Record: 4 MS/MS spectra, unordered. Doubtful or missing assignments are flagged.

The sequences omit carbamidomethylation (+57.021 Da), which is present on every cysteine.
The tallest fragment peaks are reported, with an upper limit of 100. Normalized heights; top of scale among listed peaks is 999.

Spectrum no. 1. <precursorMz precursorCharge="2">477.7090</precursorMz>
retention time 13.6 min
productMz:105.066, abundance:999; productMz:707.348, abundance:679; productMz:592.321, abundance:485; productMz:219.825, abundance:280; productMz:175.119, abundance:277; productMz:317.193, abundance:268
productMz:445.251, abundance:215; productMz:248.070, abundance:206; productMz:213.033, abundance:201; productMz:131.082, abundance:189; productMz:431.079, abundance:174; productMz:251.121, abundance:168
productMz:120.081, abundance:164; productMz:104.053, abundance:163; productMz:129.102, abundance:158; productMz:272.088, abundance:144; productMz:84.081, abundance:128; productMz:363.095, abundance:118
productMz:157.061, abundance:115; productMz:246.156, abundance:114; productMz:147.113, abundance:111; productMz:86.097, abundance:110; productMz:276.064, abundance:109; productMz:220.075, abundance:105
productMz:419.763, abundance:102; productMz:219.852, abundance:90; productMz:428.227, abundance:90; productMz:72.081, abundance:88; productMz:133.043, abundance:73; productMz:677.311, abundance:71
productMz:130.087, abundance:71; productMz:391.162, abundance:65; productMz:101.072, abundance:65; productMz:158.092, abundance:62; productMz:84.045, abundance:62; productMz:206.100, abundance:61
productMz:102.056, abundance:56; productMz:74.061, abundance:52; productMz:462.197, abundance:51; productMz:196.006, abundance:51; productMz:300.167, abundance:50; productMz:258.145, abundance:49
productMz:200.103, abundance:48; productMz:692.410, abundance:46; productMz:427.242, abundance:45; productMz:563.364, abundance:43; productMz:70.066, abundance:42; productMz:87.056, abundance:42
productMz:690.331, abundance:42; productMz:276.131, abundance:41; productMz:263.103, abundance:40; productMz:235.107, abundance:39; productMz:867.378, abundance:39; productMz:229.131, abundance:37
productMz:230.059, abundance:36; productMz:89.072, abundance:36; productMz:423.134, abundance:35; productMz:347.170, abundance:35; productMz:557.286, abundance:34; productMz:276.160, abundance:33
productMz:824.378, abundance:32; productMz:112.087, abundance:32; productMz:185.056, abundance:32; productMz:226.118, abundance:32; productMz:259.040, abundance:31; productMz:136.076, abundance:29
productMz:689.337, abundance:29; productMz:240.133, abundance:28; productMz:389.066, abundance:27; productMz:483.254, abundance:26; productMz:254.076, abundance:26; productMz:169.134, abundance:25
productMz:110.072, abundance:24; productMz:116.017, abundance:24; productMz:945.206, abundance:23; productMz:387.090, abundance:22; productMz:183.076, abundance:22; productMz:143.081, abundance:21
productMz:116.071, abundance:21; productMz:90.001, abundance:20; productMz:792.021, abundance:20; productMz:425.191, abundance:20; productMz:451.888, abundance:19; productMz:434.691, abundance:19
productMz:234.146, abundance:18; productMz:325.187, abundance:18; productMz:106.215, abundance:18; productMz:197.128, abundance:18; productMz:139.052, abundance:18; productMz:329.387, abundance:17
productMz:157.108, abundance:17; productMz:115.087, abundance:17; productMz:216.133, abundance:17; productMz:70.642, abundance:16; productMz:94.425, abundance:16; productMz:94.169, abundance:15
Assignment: SCDFQAAR (prob. 0.99)
Calculated mass: 953.4025 Da | Cleavages seen: 7 of 7 | Observed mass: 953.403 Da
Assignments:
84.05: immonium Q-17
101.07: immonium Q
112.09: immonium R-17
120.08: immonium F
133.04: immonium C(cam)
157.11: y1-18
158.09: y1-17
175.12: y1
220.08: a2
229.13: y2-17
230.06: b2-18
246.16: y2
248.07: b2
300.17: y3-17
317.19: y3
347.17: int. FQA
363.10: b3
391.16: int. DFQ
423.13: int. CDF
425.19: y7-18^2
427.24: y4-18
428.23: y4-17
445.25: y4
462.20: int. DFQA
592.32: y5
689.34: y6-18
707.35: y6
867.38: y7

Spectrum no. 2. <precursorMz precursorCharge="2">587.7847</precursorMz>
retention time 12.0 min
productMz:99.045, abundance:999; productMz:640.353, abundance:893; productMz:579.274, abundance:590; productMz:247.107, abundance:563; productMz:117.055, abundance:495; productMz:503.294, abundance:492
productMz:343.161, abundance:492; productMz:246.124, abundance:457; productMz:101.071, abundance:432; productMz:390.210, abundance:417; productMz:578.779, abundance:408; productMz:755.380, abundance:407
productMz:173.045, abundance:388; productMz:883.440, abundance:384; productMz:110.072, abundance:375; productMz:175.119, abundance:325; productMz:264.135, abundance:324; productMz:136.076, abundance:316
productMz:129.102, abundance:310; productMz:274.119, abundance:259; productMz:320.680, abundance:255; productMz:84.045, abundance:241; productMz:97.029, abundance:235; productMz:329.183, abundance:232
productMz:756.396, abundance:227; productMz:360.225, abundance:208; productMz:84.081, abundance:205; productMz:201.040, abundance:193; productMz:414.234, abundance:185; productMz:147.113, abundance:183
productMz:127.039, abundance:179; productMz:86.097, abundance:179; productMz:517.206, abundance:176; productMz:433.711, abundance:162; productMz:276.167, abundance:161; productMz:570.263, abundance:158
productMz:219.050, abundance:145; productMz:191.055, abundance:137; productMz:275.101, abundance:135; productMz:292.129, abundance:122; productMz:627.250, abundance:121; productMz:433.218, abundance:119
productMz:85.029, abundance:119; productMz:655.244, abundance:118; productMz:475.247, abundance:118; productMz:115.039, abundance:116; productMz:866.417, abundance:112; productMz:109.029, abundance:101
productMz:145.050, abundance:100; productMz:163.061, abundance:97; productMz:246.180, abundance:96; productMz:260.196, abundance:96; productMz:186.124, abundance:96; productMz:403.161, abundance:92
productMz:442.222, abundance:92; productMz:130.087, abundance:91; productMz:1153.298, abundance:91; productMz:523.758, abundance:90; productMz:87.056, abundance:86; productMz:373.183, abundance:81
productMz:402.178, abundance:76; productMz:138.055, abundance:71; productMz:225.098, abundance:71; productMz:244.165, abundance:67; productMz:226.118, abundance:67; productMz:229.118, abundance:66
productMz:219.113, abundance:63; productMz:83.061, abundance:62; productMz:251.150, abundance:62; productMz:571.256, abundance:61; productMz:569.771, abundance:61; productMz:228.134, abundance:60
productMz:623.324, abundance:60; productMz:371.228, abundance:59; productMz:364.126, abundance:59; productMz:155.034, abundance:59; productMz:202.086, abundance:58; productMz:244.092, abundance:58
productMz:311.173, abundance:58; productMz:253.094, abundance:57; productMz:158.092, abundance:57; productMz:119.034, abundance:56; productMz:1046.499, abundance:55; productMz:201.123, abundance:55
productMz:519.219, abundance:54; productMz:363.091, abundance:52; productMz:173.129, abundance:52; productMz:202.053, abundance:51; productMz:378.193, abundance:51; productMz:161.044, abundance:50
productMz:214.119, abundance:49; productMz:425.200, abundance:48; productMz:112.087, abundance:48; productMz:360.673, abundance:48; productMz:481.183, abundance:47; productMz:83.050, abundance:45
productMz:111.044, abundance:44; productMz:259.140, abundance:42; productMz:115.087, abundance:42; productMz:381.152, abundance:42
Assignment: QYQDHLNTR (prob. 0.99)
Calculated mass: 1173.5527 Da | Cleavages seen: 8 of 8 | Observed mass: 1173.555 Da
Assignments:
84.05: immonium Q-17
86.10: immonium L/I
87.06: immonium N
101.07: a1
110.07: immonium H
112.09: immonium R-17
136.08: immonium Y
158.09: y1-17
175.12: y1
225.10: int. DH-28
228.13: int. LN
244.09: int. QD
251.15: int. HL
253.09: int. DH
259.14: y2-17
264.14: a2
274.12: b2-18
275.10: b2-17
276.17: y2
292.13: b2
311.17: int. LNT-18
320.68: y5^2
329.18: int. LNT
373.18: y3-17
378.19: y6^2
381.15: int. QDH
390.21: y3
402.18: b3-18
403.16: b3-17
433.22: y7-18^2
433.71: y7-17^2
442.22: y7^2
503.29: y4
517.21: b4-18
523.76: y8^2
578.78: precursor-18^2
579.27: precursor-17^2
623.32: y5-17
640.35: y5
655.24: b5-17
755.38: y6
866.42: y7-17
883.44: y7
1046.50: y8

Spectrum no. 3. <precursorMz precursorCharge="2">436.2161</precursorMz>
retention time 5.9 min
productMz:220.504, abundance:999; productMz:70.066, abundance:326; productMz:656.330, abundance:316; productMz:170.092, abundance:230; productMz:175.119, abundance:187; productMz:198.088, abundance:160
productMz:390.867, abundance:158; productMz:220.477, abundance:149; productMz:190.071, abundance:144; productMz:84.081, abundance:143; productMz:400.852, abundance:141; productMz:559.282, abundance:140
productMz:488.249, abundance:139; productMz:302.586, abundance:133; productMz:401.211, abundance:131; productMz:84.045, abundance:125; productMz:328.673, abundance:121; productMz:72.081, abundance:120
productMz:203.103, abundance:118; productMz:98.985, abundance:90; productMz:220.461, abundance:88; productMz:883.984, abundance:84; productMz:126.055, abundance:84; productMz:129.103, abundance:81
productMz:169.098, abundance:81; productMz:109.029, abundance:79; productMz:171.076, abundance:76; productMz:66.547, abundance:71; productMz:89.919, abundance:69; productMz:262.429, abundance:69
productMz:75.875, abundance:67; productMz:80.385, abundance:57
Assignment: QSPASPER (prob. 0.95)
Calculated mass: 870.4195 Da | Cleavages seen: 5 of 7 | Observed mass: 870.418 Da
Assignments:
70.07: immonium P
84.05: immonium E-18
175.12: y1
198.09: b2-18
328.67: y6^2
401.21: y3
488.25: y4
559.28: y5
656.33: y6

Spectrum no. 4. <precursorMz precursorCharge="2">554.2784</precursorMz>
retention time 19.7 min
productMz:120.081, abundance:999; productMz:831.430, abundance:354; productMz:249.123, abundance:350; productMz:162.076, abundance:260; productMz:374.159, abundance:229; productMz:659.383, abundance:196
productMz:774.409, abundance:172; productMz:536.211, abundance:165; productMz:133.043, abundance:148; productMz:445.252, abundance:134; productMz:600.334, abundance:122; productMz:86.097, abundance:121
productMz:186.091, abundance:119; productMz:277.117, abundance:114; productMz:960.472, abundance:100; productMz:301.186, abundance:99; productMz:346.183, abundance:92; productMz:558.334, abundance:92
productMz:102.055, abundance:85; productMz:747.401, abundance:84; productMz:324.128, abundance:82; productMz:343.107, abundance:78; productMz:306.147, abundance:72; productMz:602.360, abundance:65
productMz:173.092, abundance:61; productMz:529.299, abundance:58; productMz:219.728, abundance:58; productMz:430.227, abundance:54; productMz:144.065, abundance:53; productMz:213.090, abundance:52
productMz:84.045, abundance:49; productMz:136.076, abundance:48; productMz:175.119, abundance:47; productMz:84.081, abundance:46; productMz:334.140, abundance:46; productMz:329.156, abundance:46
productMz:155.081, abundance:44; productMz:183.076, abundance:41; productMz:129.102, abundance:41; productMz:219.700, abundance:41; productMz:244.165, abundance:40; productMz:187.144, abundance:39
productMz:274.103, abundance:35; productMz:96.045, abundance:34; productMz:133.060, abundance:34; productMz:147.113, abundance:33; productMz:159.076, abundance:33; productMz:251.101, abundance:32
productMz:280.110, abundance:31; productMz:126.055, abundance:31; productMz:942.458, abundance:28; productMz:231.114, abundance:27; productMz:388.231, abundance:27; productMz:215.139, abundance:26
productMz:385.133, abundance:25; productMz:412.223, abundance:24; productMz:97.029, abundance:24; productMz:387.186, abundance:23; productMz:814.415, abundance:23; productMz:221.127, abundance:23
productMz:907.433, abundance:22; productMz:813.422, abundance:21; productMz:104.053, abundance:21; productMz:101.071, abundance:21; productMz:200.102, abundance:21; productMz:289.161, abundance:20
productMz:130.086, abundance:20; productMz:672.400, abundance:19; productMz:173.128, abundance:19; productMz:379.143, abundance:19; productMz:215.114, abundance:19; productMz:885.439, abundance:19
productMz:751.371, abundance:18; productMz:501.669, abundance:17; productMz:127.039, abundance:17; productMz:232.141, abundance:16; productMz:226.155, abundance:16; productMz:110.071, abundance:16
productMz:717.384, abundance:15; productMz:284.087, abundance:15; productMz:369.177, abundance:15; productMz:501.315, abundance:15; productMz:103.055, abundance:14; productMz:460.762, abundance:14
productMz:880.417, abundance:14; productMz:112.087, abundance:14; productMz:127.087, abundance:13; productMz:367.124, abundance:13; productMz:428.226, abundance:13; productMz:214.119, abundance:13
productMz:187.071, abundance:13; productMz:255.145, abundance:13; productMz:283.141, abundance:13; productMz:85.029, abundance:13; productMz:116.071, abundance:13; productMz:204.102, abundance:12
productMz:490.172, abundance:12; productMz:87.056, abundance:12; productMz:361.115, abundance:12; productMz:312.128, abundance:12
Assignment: FEDTGGPTRK (prob. 0.55)
Observed mass: 1106.542 Da
Assignments:
84.05: immonium E-18
84.08: immonium K-17
102.06: immonium E
112.09: immonium R-17
120.08: immonium F
129.10: y1-18
130.09: y1-17
147.11: y1
249.12: a2
274.10: int. DTG
277.12: b2
501.32: y4
558.33: y5
813.42: y8-18
831.43: y8
942.46: y9-18
960.47: y9

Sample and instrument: Enzyme used for proteolysis: trypsin. Run on Q Exactive HF, fragmented with HCD.